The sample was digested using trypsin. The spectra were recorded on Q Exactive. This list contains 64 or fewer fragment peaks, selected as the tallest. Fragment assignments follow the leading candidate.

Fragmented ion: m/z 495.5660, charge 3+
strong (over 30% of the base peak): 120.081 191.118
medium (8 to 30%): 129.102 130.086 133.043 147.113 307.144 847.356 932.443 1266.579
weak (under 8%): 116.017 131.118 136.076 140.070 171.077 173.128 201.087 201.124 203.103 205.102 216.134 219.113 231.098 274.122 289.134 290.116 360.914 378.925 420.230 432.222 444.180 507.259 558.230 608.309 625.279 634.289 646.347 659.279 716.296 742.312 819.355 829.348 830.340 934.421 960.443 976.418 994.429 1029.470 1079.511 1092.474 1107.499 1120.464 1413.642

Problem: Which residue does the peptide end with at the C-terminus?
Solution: Lysine (K).

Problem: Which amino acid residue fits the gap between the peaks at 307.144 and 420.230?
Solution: A residue mass of 113.084, that of leucine or isoleucine (L/I), matches the observed gap of 113.086.

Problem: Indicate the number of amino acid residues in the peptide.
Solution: Number of residues: 13.

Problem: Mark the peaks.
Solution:
147.113  y_1 +K
307.144  y_2 +C(cam)
420.230  y_3 +L
507.259  y_4 +S
608.309  y_5 +T
1266.579  y_11
1413.642  y_12 +F
219.113  b_2 +AF
129.102  y_1-H2O
130.086  y_1-NH3
289.134  y_2-H2O
290.116  y_2-NH3
625.279  y_11-NH3 2+
191.118  a_2
173.128  internal SL-CO
201.124  internal SL
203.103  internal TT
274.122  internal LC(cam)
120.081  imm(F)
133.043  imm(C(cam))

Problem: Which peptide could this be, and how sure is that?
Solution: AFGDRDNTTSLC(cam)K
Posterior probability: 99%

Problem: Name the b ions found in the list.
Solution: b2.

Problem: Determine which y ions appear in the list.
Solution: y1, y2, y3, y4, y5, y11 and y12.

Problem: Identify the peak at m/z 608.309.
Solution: Peak at m/z 608.309, assigned y_5: the last 5 residues (TSLCK), charge 1+.